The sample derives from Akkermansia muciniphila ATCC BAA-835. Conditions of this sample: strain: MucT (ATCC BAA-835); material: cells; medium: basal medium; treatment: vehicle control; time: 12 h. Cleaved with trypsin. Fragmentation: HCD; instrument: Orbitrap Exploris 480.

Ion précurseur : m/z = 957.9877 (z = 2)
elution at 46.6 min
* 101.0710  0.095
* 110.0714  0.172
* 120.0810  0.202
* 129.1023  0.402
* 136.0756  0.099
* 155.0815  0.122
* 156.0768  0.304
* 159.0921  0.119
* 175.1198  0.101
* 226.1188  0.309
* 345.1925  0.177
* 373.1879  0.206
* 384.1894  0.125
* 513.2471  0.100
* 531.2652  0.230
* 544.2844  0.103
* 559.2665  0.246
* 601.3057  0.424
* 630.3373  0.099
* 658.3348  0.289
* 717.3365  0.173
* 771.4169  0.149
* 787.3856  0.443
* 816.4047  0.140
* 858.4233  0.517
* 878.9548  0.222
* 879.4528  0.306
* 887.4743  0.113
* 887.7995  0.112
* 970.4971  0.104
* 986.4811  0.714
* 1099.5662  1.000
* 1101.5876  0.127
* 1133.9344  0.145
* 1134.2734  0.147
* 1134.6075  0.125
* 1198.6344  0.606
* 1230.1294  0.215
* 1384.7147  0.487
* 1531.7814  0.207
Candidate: ASPGAFWVIQAWGGNPTR (prob. 0.99)
Modified residues: none
Elemental formula: C89H127N25O23
Theoretical neutral mass: 1913.9537 Da
Error: +3.7 ppm
Share of listed intensity explained: 73%
Bond coverage: 11 of 17
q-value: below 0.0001
From protein: Alpha-N-acetylglucosaminidase (Amuc_1220, B2URG0)
Position in protein: 332-349
Residues whose order the peaks leave open: A1-S2, P3-A5, G14-T17
Ions assigned:
* 101.0710  0.095 "immonium Q"
* 110.0714  0.172 "none"
* 120.0810  0.202 "immonium F"
* 129.1023  0.402 "none"
* 136.0756  0.099 "none"
* 155.0815  0.122 "PG internal"
* 156.0768  0.304 "none"
* 159.0921  0.119 "immonium W"
* 175.1198  0.101 "y1"
* 226.1188  0.309 "PGA internal"
* 345.1925  0.177 "none"
* 373.1879  0.206 "PGAF internal"
* 384.1894  0.125 "b5"
* 513.2471  0.100 "b6-H2O"
* 531.2652  0.230 "none"
* 544.2844  0.103 "y5"
* 559.2665  0.246 "PGAFW internal"
* 601.3057  0.424 "y6"
* 630.3373  0.099 "none"
* 658.3348  0.289 "PGAFWV internal"
* 717.3365  0.173 "b7"
* 771.4169  0.149 "none"
* 787.3856  0.443 "y7"
* 816.4047  0.140 "b8"
* 858.4233  0.517 "y8"
* 878.9548  0.222 "y16²⁺"
* 879.4528  0.306 "y16²⁺ iso1"
* 887.4743  0.113 "none"
* 887.7995  0.112 "none"
* 970.4971  0.104 "none"
* 986.4811  0.714 "y9"
* 1099.5662  1.000 "y10"
* 1101.5876  0.127 "none"
* 1133.9344  0.145 "none"
* 1134.2734  0.147 "none"
* 1134.6075  0.125 "none"
* 1198.6344  0.606 "y11"
* 1230.1294  0.215 "none"
* 1384.7147  0.487 "y12"
* 1531.7814  0.207 "y13"